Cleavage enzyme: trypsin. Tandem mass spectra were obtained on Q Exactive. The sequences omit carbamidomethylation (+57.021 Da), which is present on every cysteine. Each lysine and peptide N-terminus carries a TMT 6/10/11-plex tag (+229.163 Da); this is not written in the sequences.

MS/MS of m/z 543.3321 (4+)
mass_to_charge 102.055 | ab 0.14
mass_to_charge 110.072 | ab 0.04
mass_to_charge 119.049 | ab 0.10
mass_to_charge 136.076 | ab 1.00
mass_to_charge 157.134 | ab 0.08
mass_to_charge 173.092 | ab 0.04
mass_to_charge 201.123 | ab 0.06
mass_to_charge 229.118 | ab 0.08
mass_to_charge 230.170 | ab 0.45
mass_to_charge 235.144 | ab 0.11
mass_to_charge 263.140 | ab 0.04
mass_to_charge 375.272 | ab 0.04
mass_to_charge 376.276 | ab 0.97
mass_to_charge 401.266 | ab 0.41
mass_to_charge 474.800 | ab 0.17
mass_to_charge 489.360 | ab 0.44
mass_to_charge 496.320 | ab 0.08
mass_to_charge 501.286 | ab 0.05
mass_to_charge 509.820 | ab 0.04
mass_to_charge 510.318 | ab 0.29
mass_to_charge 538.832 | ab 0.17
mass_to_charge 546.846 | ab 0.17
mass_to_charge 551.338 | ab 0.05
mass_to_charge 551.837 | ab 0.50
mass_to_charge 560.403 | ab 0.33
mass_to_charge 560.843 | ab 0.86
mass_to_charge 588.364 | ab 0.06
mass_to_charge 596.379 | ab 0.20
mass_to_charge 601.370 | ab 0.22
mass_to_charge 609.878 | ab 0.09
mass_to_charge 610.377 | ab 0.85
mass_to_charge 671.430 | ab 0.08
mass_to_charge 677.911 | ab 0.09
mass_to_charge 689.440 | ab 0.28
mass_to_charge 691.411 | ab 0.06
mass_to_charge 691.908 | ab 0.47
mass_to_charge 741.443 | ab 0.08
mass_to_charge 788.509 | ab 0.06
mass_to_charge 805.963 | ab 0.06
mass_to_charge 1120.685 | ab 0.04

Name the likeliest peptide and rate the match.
{"VKDFATVYVEAIK": 0.99}

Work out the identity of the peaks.
m/z 102.055: immonium E
m/z 136.076: immonium Y
m/z 173.092: int(AT)
m/z 201.123: int(TV)
m/z 229.118: int(VE)
m/z 230.170: cleaved tag
m/z 235.144: int(VY-CO)
m/z 263.140: int(VY)
m/z 376.276: y1+
m/z 401.266: b3++
m/z 474.800: b4++
m/z 489.360: y2+
m/z 510.318: b5++
m/z 538.832: precursor-H2O++++
m/z 551.837: b6-H2O++
m/z 560.403: y3+
m/z 560.843: b6++
m/z 601.370: b7-H2O++
m/z 610.377: b7++
m/z 671.430: y4-H2O+
m/z 689.440: y4+
m/z 691.908: b8++
m/z 741.443: b9++
m/z 788.509: y5+
m/z 805.963: b10++
m/z 1120.685: b6+

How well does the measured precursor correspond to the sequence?
theoretical_mz=543.3327; error=-1.1 ppm.

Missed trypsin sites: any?
1 in total, after K2.